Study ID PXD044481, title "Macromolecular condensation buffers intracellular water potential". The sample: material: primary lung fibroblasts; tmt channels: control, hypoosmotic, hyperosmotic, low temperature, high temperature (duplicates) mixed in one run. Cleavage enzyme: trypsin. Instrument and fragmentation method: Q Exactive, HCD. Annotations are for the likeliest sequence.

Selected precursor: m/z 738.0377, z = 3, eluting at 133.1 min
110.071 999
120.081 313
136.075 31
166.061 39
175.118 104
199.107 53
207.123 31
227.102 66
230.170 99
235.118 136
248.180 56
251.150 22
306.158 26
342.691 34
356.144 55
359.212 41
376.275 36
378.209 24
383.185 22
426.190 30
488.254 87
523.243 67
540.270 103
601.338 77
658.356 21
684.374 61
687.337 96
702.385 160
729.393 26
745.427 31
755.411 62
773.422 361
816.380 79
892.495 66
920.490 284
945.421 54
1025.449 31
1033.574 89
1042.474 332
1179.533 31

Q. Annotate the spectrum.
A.
immonium H: 110.071
b5: 773.422
y8: 1042.474
immonium F: 120.081
b6: 920.490
b4: 702.385
internal HP: 235.118
y1: 175.118
y4: 540.270
cleaved tag: 230.170
y5: 687.337
b7: 1033.574
b2: 488.254
y6: 816.380
b3: 601.338
y4-17: 523.243
a6: 892.495
internal PE: 227.102
b5-18: 755.411
b4-18: 684.374
internal PEE: 356.144
y7: 945.421
internal PE-28: 199.107
b1: 359.212
y8-17: 1025.449
a5: 745.427
y9: 1179.533
internal HP-28: 207.123
y3-17: 426.190
y2: 306.158
internal LH: 251.150

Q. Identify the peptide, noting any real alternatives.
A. {"(+229.16)-EELTAFLHPEEFPHMR": 0.99}